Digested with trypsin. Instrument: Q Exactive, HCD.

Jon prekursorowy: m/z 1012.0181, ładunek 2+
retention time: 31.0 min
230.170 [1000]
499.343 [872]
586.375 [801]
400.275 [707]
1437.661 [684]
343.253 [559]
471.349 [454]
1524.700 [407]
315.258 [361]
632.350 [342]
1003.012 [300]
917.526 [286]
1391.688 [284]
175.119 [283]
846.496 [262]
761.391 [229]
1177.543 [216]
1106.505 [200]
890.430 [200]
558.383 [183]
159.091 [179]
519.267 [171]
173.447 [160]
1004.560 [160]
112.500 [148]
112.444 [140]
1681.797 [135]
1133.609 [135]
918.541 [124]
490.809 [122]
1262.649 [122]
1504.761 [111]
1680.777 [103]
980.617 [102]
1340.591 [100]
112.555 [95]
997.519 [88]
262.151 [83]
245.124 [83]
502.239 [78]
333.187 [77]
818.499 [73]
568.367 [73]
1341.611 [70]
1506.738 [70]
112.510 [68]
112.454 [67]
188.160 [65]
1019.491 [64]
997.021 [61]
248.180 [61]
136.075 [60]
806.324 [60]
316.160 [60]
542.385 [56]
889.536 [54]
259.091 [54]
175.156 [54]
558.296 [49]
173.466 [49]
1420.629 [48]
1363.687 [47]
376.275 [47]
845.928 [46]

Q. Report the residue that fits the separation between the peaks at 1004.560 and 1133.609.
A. The residue matching the gap of 129.049 is glutamate (E), residue mass 129.043.

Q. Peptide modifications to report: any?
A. Yes, the peptide carries a TMT 6/10/11-plex tag on the N-terminus.

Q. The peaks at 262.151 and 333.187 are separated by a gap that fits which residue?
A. For a gap of 71.036, the match is alanine (A), with residue mass 71.037.

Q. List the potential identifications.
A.
#1 [+229.1629]-LGVSPYASEEEIWASR | 99%

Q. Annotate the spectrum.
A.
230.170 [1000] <cleaved tag>
499.343 [872] <b3>
586.375 [801] <b4>
400.275 [707] <b2>
1437.661 [684] <y12>
343.253 [559] <b1>
471.349 [454] <a3>
1524.700 [407] <y13>
315.258 [361] <a1>
632.350 [342] <y5>
1003.012 [300] <precursor-H2O 2+>
917.526 [286] <b7>
1391.688 [284] <b11>
175.119 [283] <y1>
846.496 [262] <b6>
761.391 [229] <y6>
1177.543 [216] <y10>
1106.505 [200] <y9>
890.430 [200] <y7>
558.383 [183] <a4>
159.091 [179] <W immonium>
519.267 [171] <y4>
173.447 [160] <?>
1004.560 [160] <b8>
112.500 [148] <?>
112.444 [140] <?>
1681.797 [135] <?>
1133.609 [135] <b9>
918.541 [124] <?>
490.809 [122] <?>
1262.649 [122] <b10>
1504.761 [111] <b12>
1680.777 [103] <y15>
980.617 [102] <?>
1340.591 [100] <?>
112.555 [95] <?>
997.519 [88] <?>
262.151 [83] <y2>
245.124 [83] <y2-NH3>
502.239 [78] <y4-NH3>
333.187 [77] <y3>
818.499 [73] <a6>
568.367 [73] <b4-H2O>
1341.611 [70] <?>
1506.738 [70] <?>
112.510 [68] <?>
112.454 [67] <?>
188.160 [65] <?>
1019.491 [64] <?>
997.021 [61] <?>
248.180 [61] <?>
136.075 [60] <Y immonium>
806.324 [60] <?>
316.160 [60] <y3-NH3>
542.385 [56] <?>
889.536 [54] <a7>
259.091 [54] <int(EE)>
175.156 [54] <?>
558.296 [49] <?>
173.466 [49] <?>
1420.629 [48] <y12-NH3>
1363.687 [47] <a11>
376.275 [47] <?>
845.928 [46] <?>

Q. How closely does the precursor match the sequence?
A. The calculated m/z comes out at 1012.0203, for an error of -2.2 ppm.